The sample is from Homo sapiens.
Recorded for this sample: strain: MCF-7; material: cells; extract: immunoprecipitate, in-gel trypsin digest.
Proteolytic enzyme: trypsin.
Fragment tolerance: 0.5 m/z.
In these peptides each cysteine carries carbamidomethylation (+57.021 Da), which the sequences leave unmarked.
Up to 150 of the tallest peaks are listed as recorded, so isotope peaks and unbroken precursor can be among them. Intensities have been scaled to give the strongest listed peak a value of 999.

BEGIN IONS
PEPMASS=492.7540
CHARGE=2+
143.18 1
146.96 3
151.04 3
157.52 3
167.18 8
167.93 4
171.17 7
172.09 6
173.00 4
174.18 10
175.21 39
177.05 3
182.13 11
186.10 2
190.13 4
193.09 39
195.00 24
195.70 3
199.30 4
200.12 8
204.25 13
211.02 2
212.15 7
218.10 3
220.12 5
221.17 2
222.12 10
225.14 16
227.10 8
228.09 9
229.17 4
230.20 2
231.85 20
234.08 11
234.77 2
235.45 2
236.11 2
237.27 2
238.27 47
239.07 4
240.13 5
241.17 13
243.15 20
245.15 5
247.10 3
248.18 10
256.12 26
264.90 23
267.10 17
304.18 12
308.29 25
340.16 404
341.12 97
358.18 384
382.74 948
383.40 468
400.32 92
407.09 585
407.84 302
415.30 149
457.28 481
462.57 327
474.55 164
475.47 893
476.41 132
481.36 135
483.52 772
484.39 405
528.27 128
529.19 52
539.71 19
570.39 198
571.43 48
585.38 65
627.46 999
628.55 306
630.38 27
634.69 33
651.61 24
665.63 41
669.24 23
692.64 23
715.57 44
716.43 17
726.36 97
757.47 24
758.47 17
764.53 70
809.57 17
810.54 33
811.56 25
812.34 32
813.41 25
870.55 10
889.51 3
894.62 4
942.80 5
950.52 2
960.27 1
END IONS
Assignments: y1 175.21, y3 400.32, y4 457.28, y5 570.39, y6 627.46, y7 764.53, y7++ 382.74, b3 358.18, b4 415.30, b5 528.27, b6 585.38, b8 810.54, b3-H2O 340.16, a2 193.09, parent-H2O++ 483.52, b5 M+1 529.19, y5 M+1 571.43, y6 M+1 628.55
Likeliest peptide: GYHGLGPQR (almost certain)
Precursor mass error: -0.3 ppm
Backbone bonds with an ion: 6 of 8
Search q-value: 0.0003
Source protein: E2F-associated phosphoprotein (EAPP, Q56P03)
Stretches of unproven order: G1-Y2, P7-Q8